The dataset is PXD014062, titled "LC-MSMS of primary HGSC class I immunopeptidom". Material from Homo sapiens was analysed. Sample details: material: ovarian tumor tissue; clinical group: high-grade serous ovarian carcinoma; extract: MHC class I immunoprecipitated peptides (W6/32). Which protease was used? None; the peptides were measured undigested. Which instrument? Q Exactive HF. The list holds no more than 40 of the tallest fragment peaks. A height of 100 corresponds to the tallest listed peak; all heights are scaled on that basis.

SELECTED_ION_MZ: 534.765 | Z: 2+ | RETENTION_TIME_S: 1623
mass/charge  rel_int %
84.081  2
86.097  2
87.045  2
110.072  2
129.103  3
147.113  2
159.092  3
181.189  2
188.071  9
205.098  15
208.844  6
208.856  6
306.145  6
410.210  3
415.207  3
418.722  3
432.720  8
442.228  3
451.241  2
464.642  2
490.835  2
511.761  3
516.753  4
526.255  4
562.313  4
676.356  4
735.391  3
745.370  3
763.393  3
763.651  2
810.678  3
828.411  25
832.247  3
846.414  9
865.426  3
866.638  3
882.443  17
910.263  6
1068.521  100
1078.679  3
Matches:
1. YRGGKNSTW [confident]
Chemical formula: C47H69N15O14
Calculated monoisotopic mass: 1067.5148 Da
Share of listed intensity explained: 57%
Bond coverage: 4 of 8
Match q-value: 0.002
From protein: Nucleolin (NCL, P19338)
Taxon: Homo sapiens
Residues the ladder does not order: Y1-K5
Annotated peaks: 205.10 y(1); 306.15 y(2); 562.31 b(5); 676.36 b(6); 763.39 b(7); 432.72 b(8)^2; 745.37 b(7)-H2O; 846.41 b(8)-H2O; 735.39 a(7); 526.26 parent-NH3^2; 1068.52 parent; 84.08 imm(K-NH3); 159.09 imm(W)